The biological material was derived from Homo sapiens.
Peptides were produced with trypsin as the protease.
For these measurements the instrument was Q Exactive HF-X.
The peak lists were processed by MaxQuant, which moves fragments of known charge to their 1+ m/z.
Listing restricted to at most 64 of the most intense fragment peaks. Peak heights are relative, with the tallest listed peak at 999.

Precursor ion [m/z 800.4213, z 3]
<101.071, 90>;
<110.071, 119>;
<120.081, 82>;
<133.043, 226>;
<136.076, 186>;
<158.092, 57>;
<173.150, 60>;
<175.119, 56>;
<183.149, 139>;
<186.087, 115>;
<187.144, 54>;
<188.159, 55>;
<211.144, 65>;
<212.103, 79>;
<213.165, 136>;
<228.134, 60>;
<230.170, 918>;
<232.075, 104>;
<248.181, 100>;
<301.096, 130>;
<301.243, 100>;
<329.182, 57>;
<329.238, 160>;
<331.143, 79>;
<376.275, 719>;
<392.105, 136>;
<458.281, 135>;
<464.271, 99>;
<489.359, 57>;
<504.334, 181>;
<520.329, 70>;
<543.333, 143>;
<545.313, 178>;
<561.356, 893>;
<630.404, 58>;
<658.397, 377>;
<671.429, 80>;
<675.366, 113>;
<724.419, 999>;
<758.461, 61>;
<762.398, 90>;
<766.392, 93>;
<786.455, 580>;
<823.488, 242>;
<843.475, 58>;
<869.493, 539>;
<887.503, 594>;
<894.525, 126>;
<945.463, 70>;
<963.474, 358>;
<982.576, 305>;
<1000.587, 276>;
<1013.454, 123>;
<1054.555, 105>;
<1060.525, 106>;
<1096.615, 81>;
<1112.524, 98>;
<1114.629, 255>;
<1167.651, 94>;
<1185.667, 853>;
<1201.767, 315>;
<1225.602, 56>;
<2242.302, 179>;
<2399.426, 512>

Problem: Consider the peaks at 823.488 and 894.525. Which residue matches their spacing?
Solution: Between the peaks lies a gap of 71.037, matching alanine (A), for which the residue mass is 71.037.

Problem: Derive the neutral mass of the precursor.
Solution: Subtract 1.00728 from the m/z and multiply the result by 3: 2398.242 Da.

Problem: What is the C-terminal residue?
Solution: Residue: lysine (K).

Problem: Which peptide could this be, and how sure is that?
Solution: [TMT6plex]-LDSLQTLNAC[Carbamidomethyl]C[Carbamidomethyl]AVYGQK[TMT6plex] (prob. 99%)

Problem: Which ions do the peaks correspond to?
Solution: 101.071: imm(Q), 133.043: imm(C(cam)), 136.076: imm(Y), 158.092: int(NA-CO), 186.087: int(NA), 228.134: int(LN), 230.170: intact tag, 232.075: int(AC[Carbamidomethyl]), 329.182: int(SLQ), 331.143: int(C[Carbamidomethyl]AV), 376.275: y1+, 392.105: int(AC[Carbamidomethyl]C[Carbamidomethyl]), 458.281: b2+, 504.334: y2+, 545.313: b3+, 561.356: y3+, 630.404: a4+, 658.397: b4+, 724.419: y4+, 758.461: a5+, 786.455: b5+, 823.488: y5+, 869.493: b6-H2O+, 887.503: b6+, 894.525: y6+, 982.576: b7-H2O+, 1000.587: b7+, 1054.555: y7+, 1096.615: b8-H2O+, 1114.629: b8+, 1167.651: b9-H2O+, 1185.667: b9+

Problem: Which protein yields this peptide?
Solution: MMS19 nucleotide excision repair protein homolog (MMS19, Q96T76), residues 276 to 292.

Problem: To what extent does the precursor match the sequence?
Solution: The calculated m/z equals 800.4203; accordingly, the error equals +1.3 ppm.